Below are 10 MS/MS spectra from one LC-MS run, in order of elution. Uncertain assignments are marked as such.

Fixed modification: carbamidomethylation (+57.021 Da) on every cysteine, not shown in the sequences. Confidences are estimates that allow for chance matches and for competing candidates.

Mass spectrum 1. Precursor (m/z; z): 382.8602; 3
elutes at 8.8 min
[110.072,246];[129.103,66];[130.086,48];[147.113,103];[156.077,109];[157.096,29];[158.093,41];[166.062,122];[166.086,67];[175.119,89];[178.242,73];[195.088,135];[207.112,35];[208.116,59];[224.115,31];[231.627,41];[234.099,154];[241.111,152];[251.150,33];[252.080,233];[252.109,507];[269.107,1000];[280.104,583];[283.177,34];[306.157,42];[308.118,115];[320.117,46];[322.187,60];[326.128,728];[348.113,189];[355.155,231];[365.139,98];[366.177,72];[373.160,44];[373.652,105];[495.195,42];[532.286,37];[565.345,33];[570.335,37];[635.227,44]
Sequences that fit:
* HGEGNSPAHIK | 0.90
Elemental formula: C48H75N17O16
Bond coverage: 4 of 10
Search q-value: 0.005
Interpreted peaks: 110.072 (imm H), 129.103 (y(1)-H2O), 130.086 (y(1)-NH3), 147.113 (y(1)), 195.088 (b(2)), 283.177 (y(5)^2+), 495.195 (b(5)), 565.345 (y(5))

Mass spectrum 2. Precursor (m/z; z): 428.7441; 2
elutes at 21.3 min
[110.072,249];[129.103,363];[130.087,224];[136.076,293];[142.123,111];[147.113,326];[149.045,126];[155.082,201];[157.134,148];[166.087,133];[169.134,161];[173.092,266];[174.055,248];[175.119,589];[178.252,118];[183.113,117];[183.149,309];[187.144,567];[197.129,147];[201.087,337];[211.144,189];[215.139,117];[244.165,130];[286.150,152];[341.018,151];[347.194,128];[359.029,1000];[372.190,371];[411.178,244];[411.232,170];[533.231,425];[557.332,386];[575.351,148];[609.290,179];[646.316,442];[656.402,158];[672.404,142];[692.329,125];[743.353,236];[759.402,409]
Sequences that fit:
* AEVPLAEK | 0.98
Elemental formula: C38H65N9O13
Bond coverage: 4 of 7
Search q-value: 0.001
Interpreted peaks: 129.103 (y(1)-H2O), 130.087 (y(1)-NH3), 147.113 (y(1)), 173.092 (a(2)), 201.087 (b(2)), 347.194 (y(3)), 557.332 (y(5)), 656.402 (y(6))

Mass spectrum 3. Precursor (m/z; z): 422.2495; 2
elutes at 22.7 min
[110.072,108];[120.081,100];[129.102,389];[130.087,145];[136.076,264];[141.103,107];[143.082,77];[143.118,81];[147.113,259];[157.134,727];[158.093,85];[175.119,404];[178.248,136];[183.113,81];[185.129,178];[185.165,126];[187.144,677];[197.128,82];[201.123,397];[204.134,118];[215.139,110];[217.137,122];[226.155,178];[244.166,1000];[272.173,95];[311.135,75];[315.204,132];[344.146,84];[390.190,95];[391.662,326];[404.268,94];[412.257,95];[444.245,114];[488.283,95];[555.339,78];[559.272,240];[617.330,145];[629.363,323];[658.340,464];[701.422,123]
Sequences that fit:
* AAEQALLK | 0.60
* TIGNLTPK | 0.10
Interpreted peaks, taking the likeliest candidate: 129.102 (y(1)-H2O), 130.087 (y(1)-NH3), 143.082 (b(2)), 147.113 (y(1)), 701.422 (y(6))

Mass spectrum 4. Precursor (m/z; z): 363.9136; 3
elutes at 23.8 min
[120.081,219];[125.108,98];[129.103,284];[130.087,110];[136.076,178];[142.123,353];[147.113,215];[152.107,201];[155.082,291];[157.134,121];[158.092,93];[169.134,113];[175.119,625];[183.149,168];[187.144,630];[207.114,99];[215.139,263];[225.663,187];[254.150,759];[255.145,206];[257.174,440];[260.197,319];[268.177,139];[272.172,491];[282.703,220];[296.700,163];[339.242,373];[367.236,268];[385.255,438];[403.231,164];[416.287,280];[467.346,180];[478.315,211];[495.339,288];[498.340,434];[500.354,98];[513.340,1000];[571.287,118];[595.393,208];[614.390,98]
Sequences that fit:
* KRPLPLLPR | 0.99
Elemental formula: C51H92N16O10
Bond coverage: 5 of 8
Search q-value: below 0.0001
Interpreted peaks: 158.092 (y(1)-NH3), 175.119 (y(1)), 255.145 (y(2)-NH3), 268.177 (b(2)-NH3), 272.172 (y(2)), 296.700 (b(5)^2+), 385.255 (y(3)), 467.346 (a(4)), 478.315 (b(4)-NH3), 495.339 (b(4)), 498.340 (y(4)), 595.393 (y(5))

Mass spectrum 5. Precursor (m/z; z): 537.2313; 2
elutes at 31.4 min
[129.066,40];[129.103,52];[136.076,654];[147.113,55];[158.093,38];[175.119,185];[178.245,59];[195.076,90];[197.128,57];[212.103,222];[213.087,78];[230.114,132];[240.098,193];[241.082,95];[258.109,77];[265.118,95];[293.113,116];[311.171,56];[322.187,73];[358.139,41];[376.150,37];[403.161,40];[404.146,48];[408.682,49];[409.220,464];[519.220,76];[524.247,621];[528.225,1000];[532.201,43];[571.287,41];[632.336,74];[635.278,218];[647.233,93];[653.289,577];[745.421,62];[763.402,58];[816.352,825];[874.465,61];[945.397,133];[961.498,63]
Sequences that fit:
* QEYEDSFR | 0.99
Elemental formula: C46H64N12O18
Bond coverage: 7 of 7
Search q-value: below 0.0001
Interpreted peaks: 136.076 (imm Y), 158.093 (y(1)-NH3), 175.119 (y(1)), 230.114 (a(2)), 240.098 (b(2)-H2O), 241.082 (b(2)-NH3), 258.109 (b(2)), 265.118 (int. EY-CO), 293.113 (int. EY), 322.187 (y(2)), 403.161 (b(3)-H2O), 404.146 (b(3)-NH3), 408.682 (y(6)^2+), 409.220 (y(3)), 524.247 (y(4)), 528.225 (prec-H2O^2+), 532.201 (b(4)-H2O), 635.278 (y(5)-H2O), 647.233 (b(5)-H2O), 653.289 (y(5)), 816.352 (y(6)), 945.397 (y(7))
Probable second peptide in the scan: LSELTQEVR, charge 2, m/z 537.79; its peaks: 632.336 (y(5)), 745.421 (y(6)), 874.465 (y(7)), 961.498 (y(8))

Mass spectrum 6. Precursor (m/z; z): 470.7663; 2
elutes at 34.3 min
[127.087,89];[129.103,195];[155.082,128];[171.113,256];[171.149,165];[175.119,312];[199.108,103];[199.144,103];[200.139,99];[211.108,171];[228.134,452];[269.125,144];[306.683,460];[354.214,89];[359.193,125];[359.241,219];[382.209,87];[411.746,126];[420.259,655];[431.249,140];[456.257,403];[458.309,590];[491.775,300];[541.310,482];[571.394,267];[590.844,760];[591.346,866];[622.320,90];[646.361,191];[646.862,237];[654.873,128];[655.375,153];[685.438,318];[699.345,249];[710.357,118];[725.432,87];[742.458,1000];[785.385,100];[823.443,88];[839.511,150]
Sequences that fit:
* KLPGWPDK | 0.90
Elemental formula: C45H69N11O11
Bond coverage: 2 of 7
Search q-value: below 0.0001
Interpreted peaks: 129.103 (y(1)-H2O), 359.193 (y(3)), 699.345 (y(6))

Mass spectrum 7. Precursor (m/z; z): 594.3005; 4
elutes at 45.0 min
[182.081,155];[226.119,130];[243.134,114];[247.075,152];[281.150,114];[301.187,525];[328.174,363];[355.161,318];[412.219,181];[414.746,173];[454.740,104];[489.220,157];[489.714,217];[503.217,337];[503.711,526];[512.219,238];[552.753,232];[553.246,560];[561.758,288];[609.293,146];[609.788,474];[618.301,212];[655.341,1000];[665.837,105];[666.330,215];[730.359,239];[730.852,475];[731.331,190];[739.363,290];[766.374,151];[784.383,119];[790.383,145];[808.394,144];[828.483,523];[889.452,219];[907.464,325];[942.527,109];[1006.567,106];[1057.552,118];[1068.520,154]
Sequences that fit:
* QTGGHGQYGHVIIEIEPQEPGK | 0.90
Elemental formula: C104H160N30O34
Bond coverage: 7 of 21
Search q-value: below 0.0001
Interpreted peaks: 226.119 (int. PQ), 243.134 (int. IE), 301.187 (y(3)), 328.174 (y(6)^2+), 355.161 (int. EPQ), 412.219 (y(4)-H2O), 503.217 (b(10)-H2O^2+), 503.711 (b(10)-NH3^2+), 512.219 (b(10)^2+), 552.753 (b(11)-H2O^2+), 553.246 (b(11)-NH3^2+), 561.758 (b(11)^2+), 609.293 (b(12)-H2O^2+), 609.788 (b(12)-NH3^2+), 618.301 (b(12)^2+), 655.341 (y(6)), 665.837 (b(13)-H2O^2+), 666.330 (b(13)-NH3^2+), 730.359 (b(14)-H2O^2+), 730.852 (b(14)-NH3^2+), 739.363 (b(14)^2+), 766.374 (y(7)-H2O), 784.383 (y(7))

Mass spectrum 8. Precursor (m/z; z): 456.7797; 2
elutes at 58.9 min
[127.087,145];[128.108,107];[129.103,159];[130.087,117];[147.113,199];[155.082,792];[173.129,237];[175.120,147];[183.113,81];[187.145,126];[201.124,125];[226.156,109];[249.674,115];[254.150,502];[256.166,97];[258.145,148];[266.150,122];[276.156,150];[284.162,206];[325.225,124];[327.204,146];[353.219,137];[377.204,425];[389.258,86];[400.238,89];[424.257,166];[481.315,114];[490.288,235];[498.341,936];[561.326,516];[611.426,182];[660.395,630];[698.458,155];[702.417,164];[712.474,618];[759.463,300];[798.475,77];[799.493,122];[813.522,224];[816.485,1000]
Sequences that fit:
* LPSLLVDR | 0.90
Elemental formula: C41H73N11O12
Bond coverage: 3 of 7
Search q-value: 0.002
Interpreted peaks: 175.120 (y(1)), 400.238 (y(7)^2+), 702.417 (y(6))

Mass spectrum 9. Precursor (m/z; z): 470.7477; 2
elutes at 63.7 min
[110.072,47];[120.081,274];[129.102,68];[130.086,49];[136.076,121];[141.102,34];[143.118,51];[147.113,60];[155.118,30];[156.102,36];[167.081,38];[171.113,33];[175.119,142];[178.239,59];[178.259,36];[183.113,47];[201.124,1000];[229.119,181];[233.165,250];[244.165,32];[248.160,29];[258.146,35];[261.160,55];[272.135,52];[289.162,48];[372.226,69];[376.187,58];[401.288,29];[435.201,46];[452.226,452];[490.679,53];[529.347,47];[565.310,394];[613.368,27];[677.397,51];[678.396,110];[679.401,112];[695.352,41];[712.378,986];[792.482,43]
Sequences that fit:
* DIFLYNR | 0.99
Elemental formula: C44H65N11O12
Bond coverage: 5 of 6
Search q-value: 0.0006
Interpreted peaks: 120.081 (imm F), 136.076 (imm Y), 175.119 (y(1)), 201.124 (a(2)), 229.119 (b(2)), 233.165 (int. IF-CO), 261.160 (int. IF), 272.135 (y(2)-NH3), 289.162 (y(2)), 376.187 (b(3)), 435.201 (y(3)-NH3), 452.226 (y(3)), 565.310 (y(4)), 695.352 (y(5)-NH3), 712.378 (y(5))

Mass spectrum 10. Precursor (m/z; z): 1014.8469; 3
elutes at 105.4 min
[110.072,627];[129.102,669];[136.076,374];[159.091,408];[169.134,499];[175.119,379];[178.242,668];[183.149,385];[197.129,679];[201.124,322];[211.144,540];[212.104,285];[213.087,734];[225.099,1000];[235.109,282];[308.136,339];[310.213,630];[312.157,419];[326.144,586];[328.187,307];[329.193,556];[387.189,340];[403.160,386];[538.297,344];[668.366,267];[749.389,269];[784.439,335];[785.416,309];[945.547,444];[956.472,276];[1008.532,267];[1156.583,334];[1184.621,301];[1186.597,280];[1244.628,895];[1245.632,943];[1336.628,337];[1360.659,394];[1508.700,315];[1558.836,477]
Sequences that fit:
* IPVINMQCDLYHPTQALADIMTIQEK | 0.60
Interpreted peaks: 110.072 (imm H), 129.102 (y(1)-H2O), 136.076 (imm Y), 183.149 (a(2)), 211.144 (b(2)), 310.213 (b(3)), 387.189 (y(3)-NH3), 749.389 (y(6)), 956.472 (b(8))

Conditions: The biological material was derived from Moorella thermoacetica ATCC 39073. Recorded for this sample: strain: ATCC 39073. The peptides result from digestion with trypsin. Data were collected with HCD fragmentation on Orbitrap Fusion Lumos.